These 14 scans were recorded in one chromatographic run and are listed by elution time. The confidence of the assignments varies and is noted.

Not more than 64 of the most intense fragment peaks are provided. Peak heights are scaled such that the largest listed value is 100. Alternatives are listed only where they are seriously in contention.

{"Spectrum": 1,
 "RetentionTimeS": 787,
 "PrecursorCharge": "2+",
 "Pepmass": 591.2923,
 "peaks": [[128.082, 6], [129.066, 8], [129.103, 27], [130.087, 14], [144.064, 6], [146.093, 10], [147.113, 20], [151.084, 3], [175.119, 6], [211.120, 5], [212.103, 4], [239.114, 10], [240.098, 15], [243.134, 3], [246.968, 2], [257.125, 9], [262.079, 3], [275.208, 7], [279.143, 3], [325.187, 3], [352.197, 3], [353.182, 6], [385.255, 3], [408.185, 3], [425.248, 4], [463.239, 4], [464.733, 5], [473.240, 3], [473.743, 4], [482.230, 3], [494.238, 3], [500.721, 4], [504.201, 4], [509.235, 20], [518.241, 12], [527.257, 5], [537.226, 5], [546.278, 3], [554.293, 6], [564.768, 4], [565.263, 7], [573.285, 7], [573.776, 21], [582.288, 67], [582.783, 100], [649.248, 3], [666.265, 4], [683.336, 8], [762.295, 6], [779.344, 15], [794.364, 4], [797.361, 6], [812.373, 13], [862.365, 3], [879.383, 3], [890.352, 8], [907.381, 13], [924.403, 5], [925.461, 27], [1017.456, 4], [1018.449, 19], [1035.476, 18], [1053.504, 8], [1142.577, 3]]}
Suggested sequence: no reliable match

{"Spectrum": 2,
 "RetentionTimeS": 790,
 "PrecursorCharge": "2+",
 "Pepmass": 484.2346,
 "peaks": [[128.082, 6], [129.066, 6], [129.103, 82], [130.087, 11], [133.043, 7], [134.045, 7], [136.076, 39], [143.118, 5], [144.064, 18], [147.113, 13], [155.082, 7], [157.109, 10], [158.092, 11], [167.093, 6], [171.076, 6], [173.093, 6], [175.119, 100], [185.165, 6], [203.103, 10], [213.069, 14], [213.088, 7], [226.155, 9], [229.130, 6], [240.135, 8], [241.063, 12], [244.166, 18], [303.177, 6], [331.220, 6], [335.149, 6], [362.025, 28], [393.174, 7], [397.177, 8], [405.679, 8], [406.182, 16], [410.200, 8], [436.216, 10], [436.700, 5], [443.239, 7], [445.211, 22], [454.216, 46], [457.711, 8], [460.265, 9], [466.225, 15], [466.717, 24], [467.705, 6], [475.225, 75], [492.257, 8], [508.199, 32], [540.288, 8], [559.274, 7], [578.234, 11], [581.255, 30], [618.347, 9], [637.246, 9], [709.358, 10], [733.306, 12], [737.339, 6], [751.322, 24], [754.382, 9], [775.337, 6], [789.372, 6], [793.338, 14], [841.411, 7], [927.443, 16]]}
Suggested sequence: QLEDERR plus a sodium ion in place of a proton (+21.982 Da), site not determined
Chance of being right: 80%
Ions assigned:
  175.119 y1
  331.220 y2
  460.265 y3
  393.174 b3
  508.199 b4
  637.246 b5
  793.338 b6
  397.177 b6(2+)
  157.109 y1-H2O
  158.092 y1-NH3
  443.239 y3-NH3
  775.337 b6-H2O
  475.225 p-H2O(2+)

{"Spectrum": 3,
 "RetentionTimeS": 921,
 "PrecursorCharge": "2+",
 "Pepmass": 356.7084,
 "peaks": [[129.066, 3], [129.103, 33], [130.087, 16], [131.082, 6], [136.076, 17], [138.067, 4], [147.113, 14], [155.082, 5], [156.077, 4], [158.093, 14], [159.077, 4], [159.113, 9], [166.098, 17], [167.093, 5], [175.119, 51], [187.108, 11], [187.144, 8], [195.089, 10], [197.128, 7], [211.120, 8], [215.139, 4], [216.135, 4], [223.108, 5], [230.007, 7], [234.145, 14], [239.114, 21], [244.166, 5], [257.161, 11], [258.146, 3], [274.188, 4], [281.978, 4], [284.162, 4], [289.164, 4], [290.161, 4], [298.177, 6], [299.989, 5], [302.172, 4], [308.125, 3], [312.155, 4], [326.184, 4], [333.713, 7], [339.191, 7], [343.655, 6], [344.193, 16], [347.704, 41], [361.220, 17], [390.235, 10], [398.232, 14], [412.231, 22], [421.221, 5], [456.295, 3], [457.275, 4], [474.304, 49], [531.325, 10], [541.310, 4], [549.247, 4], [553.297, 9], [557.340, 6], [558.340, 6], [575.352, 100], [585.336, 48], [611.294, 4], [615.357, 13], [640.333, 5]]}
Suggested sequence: no reliable match

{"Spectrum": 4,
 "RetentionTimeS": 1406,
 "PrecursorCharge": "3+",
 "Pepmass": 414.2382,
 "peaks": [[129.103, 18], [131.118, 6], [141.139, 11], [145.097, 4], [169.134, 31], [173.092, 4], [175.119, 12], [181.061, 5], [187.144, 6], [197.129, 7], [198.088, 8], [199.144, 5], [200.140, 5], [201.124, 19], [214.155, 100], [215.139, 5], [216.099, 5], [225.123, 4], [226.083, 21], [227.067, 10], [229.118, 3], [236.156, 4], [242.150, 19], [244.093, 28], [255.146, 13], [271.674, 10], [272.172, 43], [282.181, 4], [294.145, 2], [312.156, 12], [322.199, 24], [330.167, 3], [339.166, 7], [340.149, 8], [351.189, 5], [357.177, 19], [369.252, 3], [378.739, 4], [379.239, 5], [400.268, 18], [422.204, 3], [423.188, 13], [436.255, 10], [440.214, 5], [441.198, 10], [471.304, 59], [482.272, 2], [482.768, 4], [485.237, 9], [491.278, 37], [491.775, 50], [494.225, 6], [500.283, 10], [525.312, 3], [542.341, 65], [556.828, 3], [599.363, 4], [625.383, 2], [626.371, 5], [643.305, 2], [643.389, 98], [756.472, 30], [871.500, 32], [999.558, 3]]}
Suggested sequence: (cam)-ALQDITAAKPR
Chance of being right: 85%
Ions assigned:
  175.119 y1
  272.172 y2
  400.268 y3
  471.304 y4
  236.156 y4(2+)
  542.341 y5
  271.674 y5(2+)
  643.389 y6
  322.199 y6(2+)
  756.472 y7
  378.739 y7(2+)
  871.500 y8
  436.255 y8(2+)
  999.558 y9
  500.283 y9(2+)
  556.828 y10(2+)
  242.150 b2
  485.237 b4
  255.146 y2-NH3
  525.312 y5-NH3
  625.383 y6-H2O
  491.278 y9-H2O(2+)
  491.775 y9-NH3(2+)
  214.155 a2
  145.097 int. TA-CO
  173.092 int. TA
  187.144 int. IT-CO
  197.129 int. IT-H2O
  200.140 int. AK
  201.124 int. DI-CO
  215.139 int. IT
  216.099 int. QD-CO
  229.118 int. DI
  244.093 int. QD
  312.156 int. DIT-H2O
  330.167 int. DIT
  357.177 int. LQD

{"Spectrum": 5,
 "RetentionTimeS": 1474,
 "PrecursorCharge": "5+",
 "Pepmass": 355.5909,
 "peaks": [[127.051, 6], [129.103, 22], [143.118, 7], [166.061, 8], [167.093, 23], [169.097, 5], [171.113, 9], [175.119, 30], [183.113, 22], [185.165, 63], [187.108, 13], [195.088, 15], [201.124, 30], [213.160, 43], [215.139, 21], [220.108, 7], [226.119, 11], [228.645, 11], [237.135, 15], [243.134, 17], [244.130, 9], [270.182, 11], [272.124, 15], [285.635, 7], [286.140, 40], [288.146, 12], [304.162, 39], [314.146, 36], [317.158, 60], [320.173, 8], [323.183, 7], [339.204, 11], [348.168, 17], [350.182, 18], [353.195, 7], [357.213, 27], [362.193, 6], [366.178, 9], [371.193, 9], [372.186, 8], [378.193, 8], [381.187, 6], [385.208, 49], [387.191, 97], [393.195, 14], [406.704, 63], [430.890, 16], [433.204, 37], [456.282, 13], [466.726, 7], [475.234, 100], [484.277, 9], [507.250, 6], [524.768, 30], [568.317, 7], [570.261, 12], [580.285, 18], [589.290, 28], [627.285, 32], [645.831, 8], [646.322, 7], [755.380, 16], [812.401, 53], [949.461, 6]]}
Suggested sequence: VLGDVIEVHGKH(cam)EER
Chance of being right: 65%
Other candidates: VLGDVIEVHGK(cam)HEER, 5%
The site of the modification is ambiguous.
Ions assigned for the first candidate:
  175.119 y1
  304.162 y2
  433.204 y3
  627.285 y4
  314.146 y4(2+)
  755.380 y5
  378.193 y5(2+)
  812.401 y6
  406.704 y6(2+)
  949.461 y7
  475.234 y7(2+)
  317.158 y7(3+)
  524.768 y8(2+)
  350.182 y8(3+)
  589.290 y9(2+)
  393.195 y9(3+)
  645.831 y10(2+)
  430.890 y10(3+)
  213.160 b2
  270.182 b3
  385.208 b4
  484.277 b5
  466.726 y7-NH3(2+)
  580.285 y9-H2O(2+)
  185.165 a2
  357.213 a4
  456.282 a5
  143.118 int. LG-CO
  167.093 int. HG-CO
  171.113 int. LG
  195.088 int. HG
  215.139 int. IE-CO
  237.135 int. VH
  243.134 int. IE
  272.124 int. GDV
  286.140 int. LGD
  323.183 int. KH(cam)
  348.168 int. EVH-H2O
  366.178 int. EVH

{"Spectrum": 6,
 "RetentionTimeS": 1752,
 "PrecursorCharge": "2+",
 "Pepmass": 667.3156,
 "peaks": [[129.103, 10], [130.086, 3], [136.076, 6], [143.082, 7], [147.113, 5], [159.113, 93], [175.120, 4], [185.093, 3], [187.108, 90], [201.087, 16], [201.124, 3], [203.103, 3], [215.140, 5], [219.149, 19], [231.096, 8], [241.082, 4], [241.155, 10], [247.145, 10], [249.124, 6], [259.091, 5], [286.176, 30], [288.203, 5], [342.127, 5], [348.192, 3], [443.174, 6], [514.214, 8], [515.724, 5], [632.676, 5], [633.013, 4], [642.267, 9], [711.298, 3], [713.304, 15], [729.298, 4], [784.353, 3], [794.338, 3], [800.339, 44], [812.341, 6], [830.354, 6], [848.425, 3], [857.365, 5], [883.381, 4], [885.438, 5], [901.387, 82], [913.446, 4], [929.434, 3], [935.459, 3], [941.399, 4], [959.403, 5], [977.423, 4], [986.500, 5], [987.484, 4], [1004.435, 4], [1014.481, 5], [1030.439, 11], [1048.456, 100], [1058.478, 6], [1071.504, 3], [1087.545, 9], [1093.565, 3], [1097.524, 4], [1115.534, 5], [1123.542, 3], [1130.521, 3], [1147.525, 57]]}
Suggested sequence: SVVFTSAQATTEA, carrying a sodium ion in place of a proton (+21.982 Da) at an undetermined site
Chance of being right: 90%
Ions assigned:
  241.082 y2
  342.127 y3
  443.174 y4
  514.214 y5
  642.267 y6
  713.304 y7
  800.339 y8
  901.387 y9
  1048.456 y10
  1147.525 y11
  187.108 b2
  286.176 b3
  1093.565 b11
  883.381 y9-H2O
  1030.439 y10-H2O
  159.113 a2
  185.093 int. TT-H2O
  203.103 int. TT
  219.149 int. VF-CO
  247.145 int. VF
  249.124 int. FT
  348.192 int. VFT

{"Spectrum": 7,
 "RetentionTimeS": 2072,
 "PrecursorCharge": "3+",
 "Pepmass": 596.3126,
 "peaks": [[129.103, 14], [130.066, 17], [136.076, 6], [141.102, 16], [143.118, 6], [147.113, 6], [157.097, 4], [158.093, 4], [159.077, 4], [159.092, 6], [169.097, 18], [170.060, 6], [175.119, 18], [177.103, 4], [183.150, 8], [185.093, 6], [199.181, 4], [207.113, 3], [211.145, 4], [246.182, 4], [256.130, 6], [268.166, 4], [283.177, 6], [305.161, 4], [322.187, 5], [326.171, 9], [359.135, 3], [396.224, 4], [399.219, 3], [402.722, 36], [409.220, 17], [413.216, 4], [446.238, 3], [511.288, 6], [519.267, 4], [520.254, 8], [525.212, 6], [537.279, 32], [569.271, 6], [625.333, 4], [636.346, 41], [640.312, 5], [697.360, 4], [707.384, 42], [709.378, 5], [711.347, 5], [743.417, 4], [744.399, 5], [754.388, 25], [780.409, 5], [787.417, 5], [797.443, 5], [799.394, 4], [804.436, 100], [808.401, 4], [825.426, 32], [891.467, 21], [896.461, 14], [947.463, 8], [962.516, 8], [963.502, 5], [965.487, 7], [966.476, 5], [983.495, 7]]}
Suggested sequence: (cam)-KPIDWGAASPAVQSFR
Chance of being right: 60%
Other candidates: K(cam)PIDWGAASPAVQSFR, 5%
The site of the modification is ambiguous.
Ions assigned for the first candidate:
  175.119 y1
  322.187 y2
  409.220 y3
  537.279 y4
  636.346 y5
  707.384 y6
  804.436 y7
  402.722 y7(2+)
  891.467 y8
  446.238 y8(2+)
  283.177 b2
  511.288 b4
  754.388 b6
  825.426 b7
  413.216 b7(2+)
  896.461 b8
  983.495 b9
  158.093 y1-NH3
  305.161 y2-NH3
  519.267 y4-H2O
  520.254 y4-NH3
  787.417 y7-NH3
  808.401 b7-NH3
  965.487 b9-H2O
  966.476 b9-NH3
  141.102 int. PA-CO
  157.097 int. SP-CO
  159.077 int. AS
  169.097 int. PA
  183.150 int. PI-CO
  185.093 int. SP
  211.145 int. PI
  256.130 int. ASP
  268.166 int. PAV
  326.171 int. PID
  359.135 int. DWG
  396.224 int. PAVQ
  569.271 int. PIDWG
  640.312 int. PIDWGA
  159.092 immonium W

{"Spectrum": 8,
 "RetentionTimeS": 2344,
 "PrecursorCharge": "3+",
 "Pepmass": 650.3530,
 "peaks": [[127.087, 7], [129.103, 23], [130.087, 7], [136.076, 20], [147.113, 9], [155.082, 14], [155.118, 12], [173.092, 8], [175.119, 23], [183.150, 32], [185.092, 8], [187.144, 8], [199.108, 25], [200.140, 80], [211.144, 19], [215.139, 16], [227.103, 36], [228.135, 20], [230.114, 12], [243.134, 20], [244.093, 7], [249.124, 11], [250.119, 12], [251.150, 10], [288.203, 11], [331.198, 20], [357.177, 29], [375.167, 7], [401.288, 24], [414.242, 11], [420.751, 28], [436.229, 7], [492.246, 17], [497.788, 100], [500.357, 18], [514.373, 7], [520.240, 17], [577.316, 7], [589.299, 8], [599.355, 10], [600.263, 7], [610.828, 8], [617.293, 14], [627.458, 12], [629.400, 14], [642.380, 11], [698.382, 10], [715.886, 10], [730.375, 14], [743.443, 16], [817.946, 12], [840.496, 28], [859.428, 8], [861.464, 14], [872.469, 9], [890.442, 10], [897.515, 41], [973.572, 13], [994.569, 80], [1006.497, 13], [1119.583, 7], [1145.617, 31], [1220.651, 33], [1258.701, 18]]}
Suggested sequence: (cam)-GLSPAAHLGDGSSDLILIR
Chance of being right: 65%
Ions assigned:
  175.119 y1
  288.203 y2
  401.288 y3
  514.373 y4
  627.458 y5
  973.572 y9
  1145.617 y11
  1258.701 y12
  698.382 y13(2+)
  817.946 y16(2+)
  228.135 b2
  861.464 b9
  200.140 a2

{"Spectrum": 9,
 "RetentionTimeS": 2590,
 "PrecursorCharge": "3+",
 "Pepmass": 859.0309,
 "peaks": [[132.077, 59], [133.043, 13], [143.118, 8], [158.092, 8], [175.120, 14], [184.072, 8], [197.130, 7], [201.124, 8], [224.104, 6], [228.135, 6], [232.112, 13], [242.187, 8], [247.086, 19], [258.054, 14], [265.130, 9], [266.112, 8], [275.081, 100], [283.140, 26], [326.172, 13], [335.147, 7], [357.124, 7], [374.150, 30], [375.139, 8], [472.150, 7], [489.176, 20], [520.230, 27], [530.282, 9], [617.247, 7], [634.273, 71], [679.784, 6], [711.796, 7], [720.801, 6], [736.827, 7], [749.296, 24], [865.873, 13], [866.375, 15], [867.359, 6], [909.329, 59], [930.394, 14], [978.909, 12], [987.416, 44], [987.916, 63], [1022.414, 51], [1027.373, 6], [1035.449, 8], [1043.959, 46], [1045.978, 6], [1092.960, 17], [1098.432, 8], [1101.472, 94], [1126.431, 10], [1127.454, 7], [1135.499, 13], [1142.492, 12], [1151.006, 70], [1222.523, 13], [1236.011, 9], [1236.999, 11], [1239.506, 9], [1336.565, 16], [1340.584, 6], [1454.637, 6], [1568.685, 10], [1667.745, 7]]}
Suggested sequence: NC(cam)VDINEC(cam)VLNSLLC(cam)DNGQC(cam)R + a sodium ion in place of a proton (+21.982 Da) (site open)
Chance of being right: 90%
Ions assigned:
  175.120 y1
  335.147 y2
  520.230 y4
  634.273 y5
  749.296 y6
  909.329 y7
  1022.414 y8
  1135.499 y9
  1222.523 y10
  1336.565 y11
  930.394 y15(2+)
  987.416 y16(2+)
  1043.959 y17(2+)
  1101.472 y18(2+)
  1151.006 y19(2+)
  275.081 b2
  374.150 b3
  489.176 b4
  1126.431 b9
  1239.506 b10
  158.092 y1-NH3
  617.247 y5-NH3
  978.909 y16-NH3(2+)
  1035.449 y17-NH3(2+)
  1092.960 y18-NH3(2+)
  1142.492 y19-NH3(2+)
  258.054 b2-NH3
  357.124 b3-NH3
  472.150 b4-NH3
  247.086 a2
  1098.432 a9
  201.124 int. SL
  228.135 int. IN
  133.043 immonium C(cam)
  987.916 y16(2+) M+1

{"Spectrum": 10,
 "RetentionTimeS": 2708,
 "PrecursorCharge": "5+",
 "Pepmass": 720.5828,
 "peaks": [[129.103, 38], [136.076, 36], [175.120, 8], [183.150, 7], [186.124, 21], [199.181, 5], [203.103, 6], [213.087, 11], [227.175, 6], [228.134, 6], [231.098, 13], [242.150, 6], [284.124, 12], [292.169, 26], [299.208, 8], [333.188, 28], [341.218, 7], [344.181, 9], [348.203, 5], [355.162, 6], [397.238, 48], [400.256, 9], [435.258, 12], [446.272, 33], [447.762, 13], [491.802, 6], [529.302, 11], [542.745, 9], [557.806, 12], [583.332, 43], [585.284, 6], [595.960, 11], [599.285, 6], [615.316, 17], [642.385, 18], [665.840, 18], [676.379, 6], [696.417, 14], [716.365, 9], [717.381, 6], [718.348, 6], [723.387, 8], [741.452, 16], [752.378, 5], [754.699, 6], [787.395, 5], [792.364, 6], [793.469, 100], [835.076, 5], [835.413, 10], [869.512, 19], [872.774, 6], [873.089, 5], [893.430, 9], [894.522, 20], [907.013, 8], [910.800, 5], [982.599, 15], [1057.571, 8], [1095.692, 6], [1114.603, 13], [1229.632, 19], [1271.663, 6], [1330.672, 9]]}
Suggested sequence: LGKTEIVQLLLQHMAHPDAATTN(deam)GYTPLHISAR at M+1
Chance of being right: 90%
Ions assigned:
  175.120 y1
  333.188 y3
  446.272 y4
  583.332 y5
  292.169 y5(2+)
  696.417 y6
  793.469 y7
  397.238 y7(2+)
  894.522 y8
  447.762 y8(2+)
  1057.571 y9
  1114.603 y10
  557.806 y10(2+)
  1229.632 y11
  615.316 y11(2+)
  1330.672 y12
  665.840 y12(2+)
  716.365 y13(2+)
  787.395 y15(2+)
  595.960 y17(3+)
  754.699 y21(3+)
  835.076 y23(3+)
  872.774 y24(3+)
  299.208 b3
  400.256 b4
  529.302 b5
  642.385 b6
  741.452 b7
  869.512 b8
  435.258 b8(2+)
  982.599 b9
  491.802 b9(2+)
  1095.692 b10
  907.013 b16(2+)
  186.124 int. GK
  199.181 int. LL-CO
  203.103 int. TT
  213.087 int. PD
  227.175 int. LL
  228.134 int. VQ
  231.098 int. TE
  242.150 int. QL
  284.124 int. PDA
  341.218 int. IVQ
  344.181 int. TEI
  348.203 int. PLH
  355.162 int. PDAA
  136.076 immonium Y
  835.413 y23(3+) M+1

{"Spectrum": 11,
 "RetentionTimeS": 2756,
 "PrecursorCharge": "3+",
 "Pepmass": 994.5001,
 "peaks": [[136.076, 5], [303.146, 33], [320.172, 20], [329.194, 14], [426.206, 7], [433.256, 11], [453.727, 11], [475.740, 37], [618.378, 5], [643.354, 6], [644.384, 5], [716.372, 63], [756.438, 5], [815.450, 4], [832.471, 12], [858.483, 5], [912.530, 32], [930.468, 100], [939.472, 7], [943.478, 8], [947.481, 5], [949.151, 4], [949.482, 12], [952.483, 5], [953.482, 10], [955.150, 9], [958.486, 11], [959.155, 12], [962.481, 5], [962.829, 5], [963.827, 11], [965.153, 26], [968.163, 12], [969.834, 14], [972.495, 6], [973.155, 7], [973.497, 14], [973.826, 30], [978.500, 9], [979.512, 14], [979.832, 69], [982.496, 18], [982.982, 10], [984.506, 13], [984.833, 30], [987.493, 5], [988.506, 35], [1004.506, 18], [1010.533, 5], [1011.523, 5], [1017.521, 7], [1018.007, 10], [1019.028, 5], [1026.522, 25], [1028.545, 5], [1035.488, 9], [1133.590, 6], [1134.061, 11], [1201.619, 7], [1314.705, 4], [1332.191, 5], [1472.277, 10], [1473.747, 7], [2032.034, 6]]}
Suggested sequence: no peptide assigned

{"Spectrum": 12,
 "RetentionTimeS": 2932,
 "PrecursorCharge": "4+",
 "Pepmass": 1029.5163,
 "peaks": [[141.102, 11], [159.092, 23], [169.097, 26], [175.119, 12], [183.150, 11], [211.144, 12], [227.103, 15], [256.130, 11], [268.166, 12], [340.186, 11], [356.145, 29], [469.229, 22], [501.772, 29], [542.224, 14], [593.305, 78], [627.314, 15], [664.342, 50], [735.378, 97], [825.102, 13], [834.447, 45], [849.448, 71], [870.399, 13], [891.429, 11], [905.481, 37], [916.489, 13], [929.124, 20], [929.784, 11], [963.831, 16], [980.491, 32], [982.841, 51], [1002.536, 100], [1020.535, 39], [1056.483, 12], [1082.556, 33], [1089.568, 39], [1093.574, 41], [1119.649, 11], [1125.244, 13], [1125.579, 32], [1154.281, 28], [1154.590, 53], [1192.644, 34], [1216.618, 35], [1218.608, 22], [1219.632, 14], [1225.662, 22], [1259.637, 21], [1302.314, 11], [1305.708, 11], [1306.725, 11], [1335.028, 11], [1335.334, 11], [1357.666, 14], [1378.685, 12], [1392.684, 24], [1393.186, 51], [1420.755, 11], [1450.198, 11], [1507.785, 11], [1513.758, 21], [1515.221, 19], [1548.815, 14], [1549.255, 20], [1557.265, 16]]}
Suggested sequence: none found

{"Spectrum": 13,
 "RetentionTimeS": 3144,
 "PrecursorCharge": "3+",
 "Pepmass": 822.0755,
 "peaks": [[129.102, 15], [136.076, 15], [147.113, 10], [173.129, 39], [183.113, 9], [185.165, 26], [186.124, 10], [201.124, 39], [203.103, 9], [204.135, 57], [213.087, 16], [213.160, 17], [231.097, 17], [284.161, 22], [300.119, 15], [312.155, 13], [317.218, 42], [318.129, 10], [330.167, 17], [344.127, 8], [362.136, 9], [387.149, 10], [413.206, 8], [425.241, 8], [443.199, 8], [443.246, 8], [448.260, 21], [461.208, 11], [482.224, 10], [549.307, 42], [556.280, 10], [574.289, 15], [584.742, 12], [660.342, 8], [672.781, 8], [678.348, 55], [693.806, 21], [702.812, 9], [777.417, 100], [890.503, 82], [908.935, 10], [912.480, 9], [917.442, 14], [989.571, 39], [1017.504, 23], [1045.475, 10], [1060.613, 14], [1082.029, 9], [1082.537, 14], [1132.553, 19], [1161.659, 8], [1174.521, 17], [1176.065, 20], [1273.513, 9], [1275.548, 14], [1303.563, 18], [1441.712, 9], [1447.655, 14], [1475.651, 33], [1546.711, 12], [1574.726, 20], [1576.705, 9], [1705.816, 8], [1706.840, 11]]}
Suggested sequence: ISTESIQTYEETAVIVETMIGK plus a sodium ion in place of a proton (+21.982 Da), site not determined
Chance of being right: 90%
Ions assigned:
  147.113 y1
  204.135 y2
  317.218 y3
  448.260 y4
  549.307 y5
  678.348 y6
  777.417 y7
  890.503 y8
  989.571 y9
  1060.613 y10
  1161.659 y11
  1441.712 y13
  917.442 y16(2+)
  1017.504 y18(2+)
  1082.029 y19(2+)
  1132.553 y20(2+)
  1176.065 y21(2+)
  201.124 b2
  1303.563 b11
  1475.651 b13
  1574.726 b14
  129.102 y1-H2O
  186.124 y2-H2O
  660.342 y6-H2O
  908.935 y16-NH3(2+)
  183.113 b2-H2O
  284.161 b3-H2O
  413.206 b4-H2O
  173.129 a2
  1447.655 a13
  185.165 int. VI-CO
  203.103 int. TE-CO
  213.087 int. TE-H2O
  213.160 int. VI
  231.097 int. TE
  300.119 int. STE-H2O
  312.155 int. ESI-H2O
  318.129 int. STE
  330.167 int. ESI
  344.127 int. ETM-H2O
  362.136 int. ETM
  461.208 int. VETM
  136.076 immonium Y
  1082.537 y19(2+) M+1

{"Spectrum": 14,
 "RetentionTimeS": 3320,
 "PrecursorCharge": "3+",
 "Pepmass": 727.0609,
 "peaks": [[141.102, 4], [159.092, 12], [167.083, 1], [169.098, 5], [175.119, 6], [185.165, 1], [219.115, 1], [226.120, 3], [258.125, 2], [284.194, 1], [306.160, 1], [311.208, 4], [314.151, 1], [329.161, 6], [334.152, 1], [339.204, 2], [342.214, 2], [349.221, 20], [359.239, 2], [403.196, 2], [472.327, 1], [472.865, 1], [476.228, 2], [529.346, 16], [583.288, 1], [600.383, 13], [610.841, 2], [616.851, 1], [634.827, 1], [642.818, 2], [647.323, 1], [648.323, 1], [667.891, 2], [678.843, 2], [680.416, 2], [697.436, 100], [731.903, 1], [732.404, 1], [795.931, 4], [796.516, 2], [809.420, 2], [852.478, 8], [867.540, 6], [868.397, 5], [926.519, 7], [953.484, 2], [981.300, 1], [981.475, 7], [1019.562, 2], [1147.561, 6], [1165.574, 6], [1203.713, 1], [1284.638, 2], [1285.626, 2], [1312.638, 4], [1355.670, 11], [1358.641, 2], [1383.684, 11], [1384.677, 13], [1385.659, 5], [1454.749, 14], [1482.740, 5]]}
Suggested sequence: AAWFLQELPSFAVPAGILAR plus a sodium ion in place of a proton (+21.982 Da), site not determined
Chance of being right: 90%
Ions assigned:
  175.119 y1
  359.239 y3
  472.327 y4
  529.346 y5
  600.383 y6
  697.436 y7
  349.221 y7(2+)
  796.516 y8
  867.540 y9
  731.903 y14(2+)
  795.931 y15(2+)
  852.478 y16(2+)
  329.161 b3
  476.228 b4
  868.397 b7
  981.475 b8
  1165.574 b10
  1312.638 b11
  1383.684 b12
  1482.740 b13
  342.214 y3-NH3
  680.416 y7-NH3
  1147.561 b10-H2O
  953.484 a8
  1284.638 a11
  1355.670 a12
  1454.749 a13
  141.102 int. PA-CO
  169.098 int. PA
  219.115 int. FA
  226.120 int. PAG
  258.125 int. AW
  284.194 int. GIL
  339.204 int. AVPA
  403.196 int. PSFA
  159.092 immonium W
  732.404 y14(2+) M+1
  1384.677 b12 M+1

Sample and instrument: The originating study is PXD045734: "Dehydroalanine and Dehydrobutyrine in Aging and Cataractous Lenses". The sample under study is from Homo sapiens. Sample conditions: material: lens fiber cells; extract: urea-insoluble fraction. The protease here was trypsin. Acquisition: HCD on Q Exactive.